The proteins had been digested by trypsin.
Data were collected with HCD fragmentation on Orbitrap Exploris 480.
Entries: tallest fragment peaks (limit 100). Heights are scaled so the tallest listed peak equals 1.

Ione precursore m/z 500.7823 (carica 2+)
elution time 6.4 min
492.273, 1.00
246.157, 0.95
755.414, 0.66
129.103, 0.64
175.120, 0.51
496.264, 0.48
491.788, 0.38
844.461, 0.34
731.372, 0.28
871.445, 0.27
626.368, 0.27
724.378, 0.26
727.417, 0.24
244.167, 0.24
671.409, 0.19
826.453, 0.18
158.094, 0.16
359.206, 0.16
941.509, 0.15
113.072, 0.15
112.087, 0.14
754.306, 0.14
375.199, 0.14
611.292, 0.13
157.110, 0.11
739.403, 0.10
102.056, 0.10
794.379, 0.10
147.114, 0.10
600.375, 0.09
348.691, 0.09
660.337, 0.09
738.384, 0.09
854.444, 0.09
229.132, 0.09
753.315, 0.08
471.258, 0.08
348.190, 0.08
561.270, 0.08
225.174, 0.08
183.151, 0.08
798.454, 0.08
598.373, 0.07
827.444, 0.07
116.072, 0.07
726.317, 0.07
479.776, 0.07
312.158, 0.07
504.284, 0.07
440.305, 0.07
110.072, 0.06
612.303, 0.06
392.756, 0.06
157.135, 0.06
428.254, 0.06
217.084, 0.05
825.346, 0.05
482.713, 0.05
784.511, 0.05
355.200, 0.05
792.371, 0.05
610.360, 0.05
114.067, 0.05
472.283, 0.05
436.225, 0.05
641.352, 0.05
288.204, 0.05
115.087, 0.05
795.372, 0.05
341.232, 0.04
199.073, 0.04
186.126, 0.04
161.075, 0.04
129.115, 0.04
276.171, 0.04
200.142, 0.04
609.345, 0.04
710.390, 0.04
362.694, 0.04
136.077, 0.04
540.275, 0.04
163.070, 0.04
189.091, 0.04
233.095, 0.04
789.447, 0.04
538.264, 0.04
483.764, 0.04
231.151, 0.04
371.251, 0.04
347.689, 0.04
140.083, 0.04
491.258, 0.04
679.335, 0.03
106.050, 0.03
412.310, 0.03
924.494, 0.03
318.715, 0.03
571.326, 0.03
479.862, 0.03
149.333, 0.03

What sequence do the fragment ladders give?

The 2+ precursor ion, m/z 500.7823, has neutral mass 999.550 Da.

y series from the C-terminal end, starting value H2O + H+ (19.018):
y1 175.120: +156.102 = R
y2 246.157: +71.037 = A
y3 375.199: +129.042 = E
y? 561.270: +186.071 = perhaps W, or A + D, or E + G (order unknown)
y? 660.337: +99.067 = V
y? 731.372: +71.035 = A
y? 844.461: +113.089 = L/I
Whole peptide (MH+) minus the last y ion: 156.10 = R

b series read N-terminus first; origin at a proton (1.007):
b? 341.232: +340.225 = an unresolved gap
b? 440.305: +99.073 = V
b? 626.368: +186.063 = perhaps W, or A + D, or E + G (order unknown)
b? 755.414: +129.046 = E
b? 826.453: +71.039 = A
Delta (MH+ - H2O - last b): 156.09 = R

These singly charged ions give only part of the sequence: RLAV<gap 186.063>EAR. Leu and Ile weigh the same, so both are written L.

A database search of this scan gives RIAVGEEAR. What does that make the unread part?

GE accounts for the 186.063 gap (calc. 186.064).
The peptide's calculated mass is 999.546 Da.

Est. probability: 99%
Interpreted peaks:
175.120	y1+
246.157	y2+
375.199	y3+
561.270	y5+
660.337	y6+
731.372	y7+
844.461	y8+
341.232	b3+
440.305	b4+
626.368	b6+
755.414	b7+
826.453	b8+
157.110	y1-H2O+
158.094	y1-NH3+
229.132	y2-NH3+
827.444	y8-NH3+
609.345	b6-NH3+
738.384	b7-NH3+
129.115	a1+
412.310	a4+
598.373	a6+
727.417	a7+
798.454	a8+
491.788	p-H2O++
492.273	p-NH3++
102.056	immonium E
112.087	immonium R-NH3